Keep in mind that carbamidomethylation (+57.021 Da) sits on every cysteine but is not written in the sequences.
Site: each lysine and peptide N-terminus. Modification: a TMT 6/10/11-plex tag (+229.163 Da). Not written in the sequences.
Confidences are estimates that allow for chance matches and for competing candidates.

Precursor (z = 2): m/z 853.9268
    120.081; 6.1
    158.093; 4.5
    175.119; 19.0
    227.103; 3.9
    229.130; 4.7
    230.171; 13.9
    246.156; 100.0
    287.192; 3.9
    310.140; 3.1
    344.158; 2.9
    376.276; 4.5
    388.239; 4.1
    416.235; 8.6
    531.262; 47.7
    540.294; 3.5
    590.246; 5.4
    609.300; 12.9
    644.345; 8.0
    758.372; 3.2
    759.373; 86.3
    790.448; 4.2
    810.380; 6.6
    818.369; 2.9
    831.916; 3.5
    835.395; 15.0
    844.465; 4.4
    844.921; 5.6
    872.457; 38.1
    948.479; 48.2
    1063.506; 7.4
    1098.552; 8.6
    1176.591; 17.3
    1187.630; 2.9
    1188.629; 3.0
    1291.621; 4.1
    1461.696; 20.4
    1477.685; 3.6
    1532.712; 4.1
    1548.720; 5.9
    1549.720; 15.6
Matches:
* GEDIDLPETFDAR (near certain)
Explained intensity: 89% | Bonds covered: 9 of 12 | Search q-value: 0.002 | Taxon: Mus musculus | Termini: one end was not made by the enzyme | Order not fixed by the main ion series: P7-E8, T9-D11
Matched peaks:
ion	m/z
y(1)	175.119
y(2)	246.156
y(5)	609.300
y(7)	835.395
y(8)	948.479
y(9)	1063.506
y(10)	1176.591
y(11)	1291.621
b(1)	287.192
b(2)	416.235
b(3)	531.262
b(4)	644.345
b(5)	759.373
b(6)	872.457
b(8)	1098.552
b(11)	1461.696
y(1)-NH3	158.093
y(2)-NH3	229.130
y(3)-NH3	344.158
y(7)-NH3	818.369
a(2)	388.239
a(6)	844.465
p-H2O²⁺	844.921
int. PE	227.103
int. PETFD	590.246
immonium F	120.081
cleaved tag	230.171

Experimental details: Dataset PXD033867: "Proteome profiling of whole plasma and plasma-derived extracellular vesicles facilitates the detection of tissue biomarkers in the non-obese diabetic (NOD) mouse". The sample material stems from Mus musculus. Plasma depleted of albumin, transferrin and IgG, TMT 10-plex labelled, peptides fractionated by HiRIEF (IPG 3-10), then LC-MS/MS on Q Exactive HF. Proteins were proteolysed with trypsin. Instrument used: Q Exactive HF. Fragmentation used: HCD.